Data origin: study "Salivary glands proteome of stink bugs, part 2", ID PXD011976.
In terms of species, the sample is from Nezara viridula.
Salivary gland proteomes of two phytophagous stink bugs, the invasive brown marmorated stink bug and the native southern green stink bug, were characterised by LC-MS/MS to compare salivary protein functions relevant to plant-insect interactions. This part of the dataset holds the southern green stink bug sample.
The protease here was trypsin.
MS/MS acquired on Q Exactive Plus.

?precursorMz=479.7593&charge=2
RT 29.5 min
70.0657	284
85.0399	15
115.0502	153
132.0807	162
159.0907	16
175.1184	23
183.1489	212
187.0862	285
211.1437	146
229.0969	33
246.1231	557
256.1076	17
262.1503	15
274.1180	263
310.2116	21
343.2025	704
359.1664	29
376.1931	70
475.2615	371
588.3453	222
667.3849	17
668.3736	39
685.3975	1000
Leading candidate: SWPLVNSR (firm, 99%)
Mods: none
Molecular formula: C43H67N13O12
Calculated mass: 957.5032 Da
Precursor mass error: +0.9 ppm
Bonds covered: 6 of 7
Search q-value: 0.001
Protein match: Peptidase S1 domain-containing protein (NEZAVI_LOCUS10082, A0A9P0HFB8)
Species: Nezara viridula
Measured neutral mass: 957.504 Da
Ions assigned: {"y1 +R": 175.12, "y2 +S": 262.15, "y3 +N": 376.19, "y4 +V": 475.26, "y5 +L": 588.35, "y6 +P": 685.40, "y6^2": 343.20, "b2 +SW": 274.12, "y3-NH3": 359.17, "y6-H2O": 667.38, "y6-NH3": 668.37, "b2-H2O": 256.11, "a2": 246.12, "internal-PL-CO": 183.15, "internal-PL": 211.14, "internal-PLV": 310.21, "P immonium": 70.07, "W immonium": 159.09}